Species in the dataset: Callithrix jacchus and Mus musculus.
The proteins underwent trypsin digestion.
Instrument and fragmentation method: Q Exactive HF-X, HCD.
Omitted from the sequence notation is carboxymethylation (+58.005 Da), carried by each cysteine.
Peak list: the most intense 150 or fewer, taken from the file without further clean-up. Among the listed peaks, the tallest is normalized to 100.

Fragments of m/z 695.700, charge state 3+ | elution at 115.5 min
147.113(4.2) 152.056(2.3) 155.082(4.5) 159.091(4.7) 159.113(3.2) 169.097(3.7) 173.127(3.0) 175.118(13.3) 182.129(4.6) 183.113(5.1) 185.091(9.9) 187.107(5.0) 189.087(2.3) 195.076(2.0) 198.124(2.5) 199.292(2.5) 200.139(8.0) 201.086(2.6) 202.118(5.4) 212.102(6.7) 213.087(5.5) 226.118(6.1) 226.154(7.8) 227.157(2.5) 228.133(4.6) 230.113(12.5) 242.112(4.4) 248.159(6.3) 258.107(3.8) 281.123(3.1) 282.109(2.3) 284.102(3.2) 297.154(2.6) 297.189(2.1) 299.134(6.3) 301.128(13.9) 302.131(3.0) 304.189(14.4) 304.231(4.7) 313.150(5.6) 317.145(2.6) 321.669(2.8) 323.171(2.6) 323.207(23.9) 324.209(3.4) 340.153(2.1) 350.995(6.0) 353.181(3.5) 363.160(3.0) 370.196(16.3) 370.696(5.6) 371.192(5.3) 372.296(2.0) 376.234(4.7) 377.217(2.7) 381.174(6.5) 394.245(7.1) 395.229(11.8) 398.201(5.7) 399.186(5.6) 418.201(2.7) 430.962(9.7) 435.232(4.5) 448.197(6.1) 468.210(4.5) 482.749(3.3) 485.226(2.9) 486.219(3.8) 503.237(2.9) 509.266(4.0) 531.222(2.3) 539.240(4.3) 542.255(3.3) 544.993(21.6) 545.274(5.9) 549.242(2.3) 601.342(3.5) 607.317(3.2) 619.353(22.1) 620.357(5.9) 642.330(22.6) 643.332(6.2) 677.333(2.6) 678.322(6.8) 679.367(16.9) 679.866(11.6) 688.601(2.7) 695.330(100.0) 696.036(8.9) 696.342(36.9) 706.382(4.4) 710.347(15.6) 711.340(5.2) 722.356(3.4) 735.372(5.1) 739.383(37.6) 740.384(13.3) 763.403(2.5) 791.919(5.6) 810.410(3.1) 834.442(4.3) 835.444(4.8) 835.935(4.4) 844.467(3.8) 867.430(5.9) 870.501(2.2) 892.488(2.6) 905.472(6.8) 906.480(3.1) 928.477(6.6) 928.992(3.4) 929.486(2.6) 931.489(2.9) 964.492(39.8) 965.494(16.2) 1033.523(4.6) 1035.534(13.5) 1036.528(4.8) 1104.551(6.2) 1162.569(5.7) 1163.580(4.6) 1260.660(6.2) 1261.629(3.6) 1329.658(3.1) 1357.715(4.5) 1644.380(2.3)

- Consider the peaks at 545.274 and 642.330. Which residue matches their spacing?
  Spacing 97.056 -> proline (P), residue mass 97.053.

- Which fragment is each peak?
  175.118  y1+
545.274  y5+
642.330  y6+
321.669  y6++
739.383  y7+
370.196  y7++
810.410  y8+
867.430  y9+
964.492  y10+
482.749  y10++
1035.534  y11+
1260.660  y13+
1357.715  y14+
679.367  y14++
763.403  y16++
791.919  y17++
835.444  y18++
928.477  y20++
230.113  b2+
317.145  b3+
503.237  b5+
313.150  y6-NH3++
722.356  y7-NH3+
706.382  y15-NH3++
212.102  b2-H2O+
213.087  b2-NH3+
299.134  b3-H2O+
398.201  b4-H2O+
399.186  b4-NH3+
485.226  b5-H2O+
486.219  b5-NH3+
542.255  b6-H2O+
710.347  b8-H2O+
711.340  b8-NH3+
1033.523  b11-NH3+
1104.551  b12-NH3+
1329.658  b15-NH3+
202.118  a2+
155.082  internal-GP
159.113  internal-SV-CO
169.097  internal-PA
187.107  internal-SV
189.087  internal-TS
200.139  internal-KA
226.118  internal-GPA
226.154  internal-PK
242.112  internal-SGP
297.154  internal-APGA
297.189  internal-PKA
323.171  internal-GPAP
323.207  internal-PPK
394.245  internal-APPK
227.157  internal-PK isotope
324.209  internal-PPK isotope
370.696  y7++ isotope
643.332  y6+ isotope
679.866  y14++ isotope
740.384  y7+ isotope
965.494  y10+ isotope
1036.528  y11+ isotope

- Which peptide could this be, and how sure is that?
  QTSVSGPAPPKAPGAPPGGQQR
Assignment confidence: near certain, 99%